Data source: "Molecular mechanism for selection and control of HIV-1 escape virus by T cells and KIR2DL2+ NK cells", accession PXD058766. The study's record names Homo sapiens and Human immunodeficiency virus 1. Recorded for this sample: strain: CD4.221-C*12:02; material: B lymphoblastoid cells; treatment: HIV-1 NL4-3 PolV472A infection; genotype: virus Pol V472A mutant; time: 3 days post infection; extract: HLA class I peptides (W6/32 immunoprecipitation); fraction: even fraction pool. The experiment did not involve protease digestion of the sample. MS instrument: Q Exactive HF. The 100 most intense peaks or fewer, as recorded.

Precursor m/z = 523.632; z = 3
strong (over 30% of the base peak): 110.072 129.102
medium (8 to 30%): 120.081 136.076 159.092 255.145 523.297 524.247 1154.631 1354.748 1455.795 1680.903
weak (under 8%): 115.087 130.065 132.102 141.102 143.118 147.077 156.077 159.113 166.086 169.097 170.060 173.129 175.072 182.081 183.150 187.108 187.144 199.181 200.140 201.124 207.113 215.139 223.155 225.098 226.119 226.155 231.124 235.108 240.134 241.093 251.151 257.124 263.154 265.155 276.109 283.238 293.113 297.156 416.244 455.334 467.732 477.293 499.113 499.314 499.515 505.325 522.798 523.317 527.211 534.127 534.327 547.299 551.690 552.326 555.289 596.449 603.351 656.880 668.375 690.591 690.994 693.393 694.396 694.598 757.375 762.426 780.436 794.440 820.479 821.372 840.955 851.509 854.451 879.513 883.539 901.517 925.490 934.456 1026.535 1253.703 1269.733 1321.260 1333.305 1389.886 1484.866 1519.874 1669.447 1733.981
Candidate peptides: {"ITTVKTAWLDGKHV": "very strong"}
Chemical formula: C72H117N19O20
Explained intensity: 24%
Bond coverage: 10 of 13
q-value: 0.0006
Protein match: Peptidyl-prolyl cis-trans isomerase B (PPIB, P23284)
Assigned peaks: 110.07 is immonium H, 159.09 is immonium W, 187.14 is a2+, 215.14 is b2+, 255.15 is y2+, 555.29 is y5+, 668.38 is y6+, 854.45 is y7+, 901.52 is b8+, 925.49 is y8+, 1026.54 is y9+, 1154.63 is y10+, 1253.70 is y11+, 1354.75 is y12+, 1455.80 is y13+